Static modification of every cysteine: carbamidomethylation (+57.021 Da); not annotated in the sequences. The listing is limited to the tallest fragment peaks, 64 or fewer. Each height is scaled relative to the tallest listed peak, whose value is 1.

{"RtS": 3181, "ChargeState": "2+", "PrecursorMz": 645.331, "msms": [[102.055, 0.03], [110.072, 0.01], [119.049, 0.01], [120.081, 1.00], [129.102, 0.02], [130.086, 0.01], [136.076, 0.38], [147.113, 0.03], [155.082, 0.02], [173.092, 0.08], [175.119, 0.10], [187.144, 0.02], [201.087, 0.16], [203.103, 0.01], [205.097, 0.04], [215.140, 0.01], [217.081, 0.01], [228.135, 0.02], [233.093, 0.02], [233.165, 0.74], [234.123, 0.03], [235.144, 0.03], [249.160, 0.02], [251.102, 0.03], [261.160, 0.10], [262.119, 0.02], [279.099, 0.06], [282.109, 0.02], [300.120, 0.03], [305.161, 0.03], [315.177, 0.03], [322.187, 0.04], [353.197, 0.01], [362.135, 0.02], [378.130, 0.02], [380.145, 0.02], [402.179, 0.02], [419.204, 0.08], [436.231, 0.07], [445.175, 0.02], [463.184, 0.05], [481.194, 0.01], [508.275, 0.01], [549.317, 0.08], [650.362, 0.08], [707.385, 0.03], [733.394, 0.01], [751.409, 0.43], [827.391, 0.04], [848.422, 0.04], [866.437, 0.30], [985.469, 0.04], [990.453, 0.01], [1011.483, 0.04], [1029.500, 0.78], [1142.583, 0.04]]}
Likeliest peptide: FIYDTTINFR [99%]
Mods: none
Bonds covered: 9 of 9
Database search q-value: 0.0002
Neutral mass: 1288.647 Da
Fragment assignments:
F immonium	120.08
Y immonium	136.08
y1	175.12
int. TI-CO	187.14
int. TT	203.10
int. TI	215.14
int. DT	217.08
int. IN	228.14
a2	233.17
int. NF-CO	234.12
int. YD-CO	251.10
b2	261.16
int. NF	262.12
int. YD	279.10
y2-NH3	305.16
y2	322.19
int. YDT-H2O	362.14
int. YDT	380.15
y3-NH3	419.20
y3	436.23
int. YDTT	481.19
y4	549.32
y5	650.36
y6-H2O	733.39
y6	751.41
y7-H2O	848.42
y7	866.44
y8-H2O	1011.48
y8	1029.50
y9	1142.58

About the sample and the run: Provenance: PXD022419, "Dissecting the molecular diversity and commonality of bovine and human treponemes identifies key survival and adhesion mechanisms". The sample: organism: Treponema pedis; material: cell pellet. The proteins underwent trypsin digestion. The measurements were made on Q Exactive.